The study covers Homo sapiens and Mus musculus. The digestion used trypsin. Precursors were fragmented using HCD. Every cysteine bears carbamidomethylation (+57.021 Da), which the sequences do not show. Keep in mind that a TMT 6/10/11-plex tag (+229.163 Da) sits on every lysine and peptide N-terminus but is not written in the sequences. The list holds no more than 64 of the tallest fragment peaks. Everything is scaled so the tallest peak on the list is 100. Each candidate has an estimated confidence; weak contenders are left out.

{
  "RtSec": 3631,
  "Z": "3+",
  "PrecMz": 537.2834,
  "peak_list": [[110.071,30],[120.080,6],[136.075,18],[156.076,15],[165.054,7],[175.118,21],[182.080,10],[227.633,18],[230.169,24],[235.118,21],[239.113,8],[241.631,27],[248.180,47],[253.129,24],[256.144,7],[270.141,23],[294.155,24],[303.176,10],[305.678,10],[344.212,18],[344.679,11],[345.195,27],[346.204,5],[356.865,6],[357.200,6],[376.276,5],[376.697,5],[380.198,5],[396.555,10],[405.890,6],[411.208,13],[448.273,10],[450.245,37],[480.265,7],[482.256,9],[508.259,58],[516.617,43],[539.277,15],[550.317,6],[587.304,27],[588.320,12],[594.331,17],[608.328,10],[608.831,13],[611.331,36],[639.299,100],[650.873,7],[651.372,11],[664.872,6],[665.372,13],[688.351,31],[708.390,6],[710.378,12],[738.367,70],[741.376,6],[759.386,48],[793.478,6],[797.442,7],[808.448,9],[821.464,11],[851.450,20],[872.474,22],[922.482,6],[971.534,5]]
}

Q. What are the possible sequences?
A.
* DYMVLATHFQR 0.99

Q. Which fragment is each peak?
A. 639.299 b3 | 738.367 b4 | 508.259 b2 | 759.386 y6 | 450.245 y3 | 688.351 y5 | 110.071 immonium H | 587.304 y4 | 345.195 b1 | 294.155 y4^2+ | 230.169 cleaved tag | 872.474 y7 | 175.118 y1 | 851.450 b5 | 136.075 immonium Y | 344.679 y5^2+ | 303.176 y2 | 239.113 int TH | 480.265 a2 | 922.482 b6 | 741.376 y6-18 | 120.080 immonium F | 971.534 y8 | 380.198 y6^2+

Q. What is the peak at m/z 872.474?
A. m/z 872.474: y7, the last 7 residues (LATHFQR), charge 1+.

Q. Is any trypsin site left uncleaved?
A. The peptide contains none.